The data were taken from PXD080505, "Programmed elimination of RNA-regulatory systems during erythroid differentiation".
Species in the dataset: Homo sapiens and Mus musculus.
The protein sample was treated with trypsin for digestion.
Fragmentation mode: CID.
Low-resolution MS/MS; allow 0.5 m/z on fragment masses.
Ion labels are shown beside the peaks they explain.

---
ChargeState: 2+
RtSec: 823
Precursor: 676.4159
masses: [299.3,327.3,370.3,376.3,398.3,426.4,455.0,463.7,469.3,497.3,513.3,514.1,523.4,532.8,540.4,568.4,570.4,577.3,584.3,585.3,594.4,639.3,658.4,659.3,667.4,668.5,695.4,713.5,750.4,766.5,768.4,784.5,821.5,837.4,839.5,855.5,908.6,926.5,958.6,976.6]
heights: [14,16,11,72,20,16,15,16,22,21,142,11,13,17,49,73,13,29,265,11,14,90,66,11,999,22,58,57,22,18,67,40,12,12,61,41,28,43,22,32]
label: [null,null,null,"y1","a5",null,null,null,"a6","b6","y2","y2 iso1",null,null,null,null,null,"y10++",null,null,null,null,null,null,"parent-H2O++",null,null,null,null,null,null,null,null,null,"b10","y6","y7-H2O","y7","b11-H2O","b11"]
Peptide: VVAGVATALGHK[TMT6plex] (95%)
Modifications: a TMT 6/10/11-plex tag on K12 | Chemical formula: C58[13C]4H107N16[15N]O16 | Calculated monoisotopic mass: 1350.8186 Da | Share of listed intensity explained: 60% | Cleavages seen: 5 of 11 | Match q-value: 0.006 | Precursor neutral mass: 1350.817 Da | Order taken from the database: A3-V5, T7-G10